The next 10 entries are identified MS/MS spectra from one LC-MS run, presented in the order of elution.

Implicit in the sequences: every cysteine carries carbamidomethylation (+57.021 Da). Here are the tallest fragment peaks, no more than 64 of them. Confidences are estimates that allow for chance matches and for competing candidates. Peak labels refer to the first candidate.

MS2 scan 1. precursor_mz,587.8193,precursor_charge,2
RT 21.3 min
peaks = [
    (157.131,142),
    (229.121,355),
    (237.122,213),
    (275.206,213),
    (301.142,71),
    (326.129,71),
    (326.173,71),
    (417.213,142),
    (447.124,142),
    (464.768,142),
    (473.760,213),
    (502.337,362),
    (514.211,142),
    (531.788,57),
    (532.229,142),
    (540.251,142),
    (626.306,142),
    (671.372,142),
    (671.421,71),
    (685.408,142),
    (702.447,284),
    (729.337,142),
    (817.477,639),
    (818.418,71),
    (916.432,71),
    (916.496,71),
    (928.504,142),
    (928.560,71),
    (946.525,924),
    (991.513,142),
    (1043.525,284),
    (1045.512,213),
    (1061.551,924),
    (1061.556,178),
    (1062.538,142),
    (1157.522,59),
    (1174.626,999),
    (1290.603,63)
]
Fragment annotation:
275.206,y2+ +KK
502.337,y4+ +LN
702.447,y6+ +SI
817.477,y7+ +D
946.525,y8+ +E
473.760,y8++
1061.551,y9+ +D
229.121,b2+ +LD
928.504,y8-H2O+
1043.525,y9-H2O+
1174.626,p+
Top hit: LDEDSILNKK - firm

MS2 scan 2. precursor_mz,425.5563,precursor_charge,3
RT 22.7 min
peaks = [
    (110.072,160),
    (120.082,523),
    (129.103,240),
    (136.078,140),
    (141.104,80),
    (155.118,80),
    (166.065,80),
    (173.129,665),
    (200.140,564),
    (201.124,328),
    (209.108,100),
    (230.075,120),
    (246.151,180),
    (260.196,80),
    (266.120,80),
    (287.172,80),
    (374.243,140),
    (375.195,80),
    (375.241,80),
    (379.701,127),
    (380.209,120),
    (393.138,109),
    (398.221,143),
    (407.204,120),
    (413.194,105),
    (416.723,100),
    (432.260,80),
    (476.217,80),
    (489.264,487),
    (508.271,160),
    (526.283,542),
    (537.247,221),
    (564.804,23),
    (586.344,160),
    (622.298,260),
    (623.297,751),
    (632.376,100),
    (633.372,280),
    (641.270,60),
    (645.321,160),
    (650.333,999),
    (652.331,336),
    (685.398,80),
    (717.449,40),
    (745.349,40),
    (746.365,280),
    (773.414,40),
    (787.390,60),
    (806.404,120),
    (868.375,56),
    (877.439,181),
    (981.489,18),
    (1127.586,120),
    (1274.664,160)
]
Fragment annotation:
260.196,y2+ +LK
374.243,y3+ +N
489.264,y4+ +D
652.331,y5+ +Y
375.195,y6++ +P
806.404,y7+ +G
877.439,y8+ +A
1127.586,y10+ +IH
398.221,b3+ +FIH
526.283,b5+ +AG
129.103,y1-H2O+
380.209,b3-H2O+
508.271,b5-H2O+
110.072,imm(H)
120.082,imm(F)
136.078,imm(Y)
Top hit: FIHAGPYDNLK - firm

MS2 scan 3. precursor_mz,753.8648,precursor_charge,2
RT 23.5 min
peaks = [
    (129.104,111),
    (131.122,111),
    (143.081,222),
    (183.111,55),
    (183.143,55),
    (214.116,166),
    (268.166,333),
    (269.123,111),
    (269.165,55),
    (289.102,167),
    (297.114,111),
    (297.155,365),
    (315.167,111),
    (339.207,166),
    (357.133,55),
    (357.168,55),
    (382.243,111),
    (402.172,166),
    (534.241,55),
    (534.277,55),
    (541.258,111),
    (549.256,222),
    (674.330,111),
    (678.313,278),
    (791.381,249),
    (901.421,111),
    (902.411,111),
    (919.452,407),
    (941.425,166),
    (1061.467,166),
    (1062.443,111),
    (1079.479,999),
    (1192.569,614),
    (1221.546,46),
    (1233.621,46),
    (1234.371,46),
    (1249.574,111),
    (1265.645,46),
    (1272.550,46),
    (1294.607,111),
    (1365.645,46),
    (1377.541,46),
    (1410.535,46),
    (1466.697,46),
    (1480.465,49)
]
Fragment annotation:
549.256,y5+
678.313,y6+ +E
791.381,y7+ +L
919.452,y8+ +Q
1079.479,y9+ +C
1192.569,y10+ +I
143.081,b2+ +AA
214.116,b3+ +A
315.167,b4+ +T
901.421,y8-H2O+
902.411,y8-NH3+
1061.467,y9-H2O+
1062.443,y9-NH3+
297.155,b4-H2O+
941.425,b9-NH3+
Top hit: AAATICQLETSGER - firm

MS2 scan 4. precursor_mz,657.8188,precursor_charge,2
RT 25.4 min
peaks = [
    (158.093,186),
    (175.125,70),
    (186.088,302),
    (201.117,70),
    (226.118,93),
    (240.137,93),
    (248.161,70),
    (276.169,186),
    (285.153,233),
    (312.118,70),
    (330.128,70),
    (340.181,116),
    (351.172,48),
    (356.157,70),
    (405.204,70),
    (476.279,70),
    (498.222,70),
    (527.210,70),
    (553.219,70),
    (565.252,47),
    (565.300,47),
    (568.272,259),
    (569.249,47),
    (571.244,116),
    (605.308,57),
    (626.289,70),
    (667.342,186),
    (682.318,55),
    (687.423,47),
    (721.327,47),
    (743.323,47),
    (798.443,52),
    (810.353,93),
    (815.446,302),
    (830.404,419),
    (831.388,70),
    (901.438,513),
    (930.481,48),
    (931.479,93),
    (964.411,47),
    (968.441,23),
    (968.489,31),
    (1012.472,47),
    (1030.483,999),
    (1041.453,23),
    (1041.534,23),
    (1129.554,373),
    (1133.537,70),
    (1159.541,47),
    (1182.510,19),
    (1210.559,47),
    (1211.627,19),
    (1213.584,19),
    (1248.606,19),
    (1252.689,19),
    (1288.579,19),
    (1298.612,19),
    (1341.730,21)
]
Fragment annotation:
276.169,y2+ +TR
405.204,y3+ +E
568.272,y4+ +Y
667.342,y5+ +V
830.404,y6+ +Y
901.438,y7+ +A
1030.483,y8+ +E
1129.554,y9+ +V
186.088,b2+ +NA
285.153,b3+ +V
1012.472,y8-H2O+
158.093,a2+
Top hit: NAVEAYVYETR - firm

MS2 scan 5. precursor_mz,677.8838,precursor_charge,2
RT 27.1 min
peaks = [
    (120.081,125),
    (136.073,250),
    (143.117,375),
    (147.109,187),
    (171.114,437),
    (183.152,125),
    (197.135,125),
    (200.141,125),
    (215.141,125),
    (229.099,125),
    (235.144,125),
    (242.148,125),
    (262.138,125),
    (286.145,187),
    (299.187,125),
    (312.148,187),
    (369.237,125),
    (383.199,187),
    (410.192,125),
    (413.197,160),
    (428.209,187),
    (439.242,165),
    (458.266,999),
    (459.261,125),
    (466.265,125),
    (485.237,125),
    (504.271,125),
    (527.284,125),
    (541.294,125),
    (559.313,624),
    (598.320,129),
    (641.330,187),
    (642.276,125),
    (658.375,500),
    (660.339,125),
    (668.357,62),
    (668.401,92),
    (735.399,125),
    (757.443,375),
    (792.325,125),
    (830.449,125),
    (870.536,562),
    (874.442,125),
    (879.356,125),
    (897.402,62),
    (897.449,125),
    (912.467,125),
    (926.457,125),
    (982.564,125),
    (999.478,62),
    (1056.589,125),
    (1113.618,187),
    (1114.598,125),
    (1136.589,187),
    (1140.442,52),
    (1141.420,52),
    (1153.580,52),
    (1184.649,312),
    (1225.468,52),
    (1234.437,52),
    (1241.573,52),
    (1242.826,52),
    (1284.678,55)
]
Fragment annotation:
262.138,y2+ +DK
458.266,y4+ +PV
559.313,y5+ +T
658.375,y6+ +V
757.443,y7+ +V
870.536,y8+ +L
1056.589,y10+ +GE
1113.618,y11+ +G
1184.649,y12+ +A
171.114,b2+ +GI
242.148,b3+ +A
485.237,b6+ +GGE
598.320,b7+ +L
541.294,y5-H2O+
982.564,y9-NH3+
143.117,a2+
Top hit: GIAGGELVVTPVDK - firm

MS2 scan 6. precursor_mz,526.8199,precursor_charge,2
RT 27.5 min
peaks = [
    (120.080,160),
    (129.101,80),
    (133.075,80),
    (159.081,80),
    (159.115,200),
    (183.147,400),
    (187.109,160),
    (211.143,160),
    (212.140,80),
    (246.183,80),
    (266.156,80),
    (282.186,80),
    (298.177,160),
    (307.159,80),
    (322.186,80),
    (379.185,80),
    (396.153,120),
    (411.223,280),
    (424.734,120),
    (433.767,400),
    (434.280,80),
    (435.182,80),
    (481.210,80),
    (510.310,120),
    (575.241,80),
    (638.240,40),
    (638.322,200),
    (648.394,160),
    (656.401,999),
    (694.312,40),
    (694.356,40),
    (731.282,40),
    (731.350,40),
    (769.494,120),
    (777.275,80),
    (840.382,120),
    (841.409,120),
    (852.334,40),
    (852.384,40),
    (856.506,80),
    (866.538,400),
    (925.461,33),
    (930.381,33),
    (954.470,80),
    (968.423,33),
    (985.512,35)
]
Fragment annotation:
246.183,y2+ +VK
656.401,y6+
769.494,y7+ +L
866.538,y8+ +P
433.767,y8++
187.109,b2+ +VS
266.156,b3-H2O+
159.115,a2+
298.177,internal-SPL
411.223,internal-PAIE
Top hit: VSPLPAIEVK - good

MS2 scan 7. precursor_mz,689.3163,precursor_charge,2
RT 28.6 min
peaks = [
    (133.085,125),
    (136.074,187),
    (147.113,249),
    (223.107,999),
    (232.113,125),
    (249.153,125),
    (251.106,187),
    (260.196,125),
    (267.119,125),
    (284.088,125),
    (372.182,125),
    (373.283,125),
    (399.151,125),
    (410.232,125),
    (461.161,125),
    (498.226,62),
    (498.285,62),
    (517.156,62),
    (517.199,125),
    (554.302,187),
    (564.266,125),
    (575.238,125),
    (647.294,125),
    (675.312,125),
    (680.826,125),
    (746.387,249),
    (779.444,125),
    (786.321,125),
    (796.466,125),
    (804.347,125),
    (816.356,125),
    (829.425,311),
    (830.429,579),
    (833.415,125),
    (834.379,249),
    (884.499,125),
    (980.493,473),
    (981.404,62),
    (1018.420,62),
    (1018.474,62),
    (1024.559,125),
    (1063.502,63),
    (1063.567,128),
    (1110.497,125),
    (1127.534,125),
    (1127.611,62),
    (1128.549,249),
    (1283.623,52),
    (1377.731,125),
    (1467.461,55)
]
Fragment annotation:
147.113,y1+ +K
260.196,y2+ +I
373.283,y3+ +L
746.387,y6+ +DEE
833.415,y7+ +S
980.493,y8+ +F
1127.534,y9+ +M(+15.99)
564.266,y9++
251.106,b2+ +SY
1110.497,y9-NH3+
223.107,a2+
136.074,imm(Y)
Top hit: SYM(+15.99)FSDEELIK - firm

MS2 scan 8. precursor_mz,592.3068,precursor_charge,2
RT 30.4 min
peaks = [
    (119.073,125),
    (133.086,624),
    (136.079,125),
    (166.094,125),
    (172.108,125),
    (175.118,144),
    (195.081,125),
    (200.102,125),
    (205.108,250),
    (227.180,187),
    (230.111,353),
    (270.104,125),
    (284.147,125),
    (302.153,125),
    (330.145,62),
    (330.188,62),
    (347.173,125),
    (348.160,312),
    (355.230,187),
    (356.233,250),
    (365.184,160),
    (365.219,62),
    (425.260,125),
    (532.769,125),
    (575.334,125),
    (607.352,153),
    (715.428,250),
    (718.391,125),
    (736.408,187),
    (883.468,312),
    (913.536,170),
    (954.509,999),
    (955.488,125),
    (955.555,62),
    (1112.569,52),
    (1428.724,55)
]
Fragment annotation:
175.118,y1+ +R
607.352,y5+
736.408,y6+ +E
883.468,y7+ +F
954.509,y8+ +A
230.111,b2+ +TQ
718.391,y6-H2O+
532.769,y9-H2O++
347.173,internal-QAF
Top hit: TQAFEITFAR - firm

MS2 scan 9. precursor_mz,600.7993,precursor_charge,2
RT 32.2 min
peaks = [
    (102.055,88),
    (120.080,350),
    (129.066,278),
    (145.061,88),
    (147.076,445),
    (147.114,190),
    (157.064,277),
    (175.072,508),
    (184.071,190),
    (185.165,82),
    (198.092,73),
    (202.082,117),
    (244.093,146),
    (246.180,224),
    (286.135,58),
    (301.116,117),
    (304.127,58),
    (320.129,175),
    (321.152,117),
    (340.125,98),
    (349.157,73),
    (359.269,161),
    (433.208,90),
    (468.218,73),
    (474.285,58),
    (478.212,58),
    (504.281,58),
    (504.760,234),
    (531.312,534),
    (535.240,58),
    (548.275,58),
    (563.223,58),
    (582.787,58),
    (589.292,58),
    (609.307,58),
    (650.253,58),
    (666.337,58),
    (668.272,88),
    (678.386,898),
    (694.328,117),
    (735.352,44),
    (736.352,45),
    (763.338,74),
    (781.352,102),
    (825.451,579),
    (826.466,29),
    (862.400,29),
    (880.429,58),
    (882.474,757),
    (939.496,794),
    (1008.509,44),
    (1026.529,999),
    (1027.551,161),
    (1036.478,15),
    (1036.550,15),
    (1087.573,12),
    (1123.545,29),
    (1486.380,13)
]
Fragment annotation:
147.114,y1+ +K
246.180,y2+ +V
359.269,y3+ +L
474.285,y4+ +D
531.312,y5+ +G
678.386,y6+ +F
825.451,y7+ +F
882.474,y8+ +G
939.496,y9+ +G
1026.529,y10+ +S
175.072,b2+ +SS
1008.509,y10-H2O+
504.760,y10-H2O++
548.275,y11-H2O++
157.064,b2-H2O+
244.093,b3-H2O+
301.116,b4-H2O+
1036.478,b11-H2O+
147.076,a2+
145.061,internal-SG
184.071,internal-SGG-H2O
202.082,internal-SGG
433.208,internal-FGDL
120.080,imm(F)
Top hit: SSSGGFFGDLVK - firm

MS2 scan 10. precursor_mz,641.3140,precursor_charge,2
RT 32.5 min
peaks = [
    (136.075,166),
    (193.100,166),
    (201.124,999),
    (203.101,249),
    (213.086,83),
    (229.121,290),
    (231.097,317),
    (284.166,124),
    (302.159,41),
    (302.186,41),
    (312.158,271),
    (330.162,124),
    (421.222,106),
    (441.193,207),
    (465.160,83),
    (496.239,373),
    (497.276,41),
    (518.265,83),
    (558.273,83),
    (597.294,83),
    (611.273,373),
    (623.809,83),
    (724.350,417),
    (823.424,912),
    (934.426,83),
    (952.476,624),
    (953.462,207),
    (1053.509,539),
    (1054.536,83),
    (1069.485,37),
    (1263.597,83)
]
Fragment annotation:
496.239,y4+
611.273,y5+ +D
724.350,y6+ +L
823.424,y7+ +V
952.476,y8+ +E
1053.509,y9+ +T
229.121,b2+ +DL
330.162,b3+ +T
558.273,b5+ +EV
312.158,b3-H2O+
441.193,b4-H2O+
201.124,a2+
203.101,internal-TE-CO
213.086,internal-TE-H2O
231.097,internal-TE
465.160,internal-DGYE
136.075,imm(Y)
Top hit: DLTEVLDGYEK - firm

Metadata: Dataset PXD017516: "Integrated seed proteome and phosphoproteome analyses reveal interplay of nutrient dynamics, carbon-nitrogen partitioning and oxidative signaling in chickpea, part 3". Organism(s): Cicer arietinum. Phenol extraction with methanolic ammonium acetate precipitation, TFE-based in-solution trypsin digestion, TiO2 phosphopeptide enrichment; LC-MS/MS on TripleTOF 6600. Digestion: trypsin. MS instrument: TripleTOF 6600.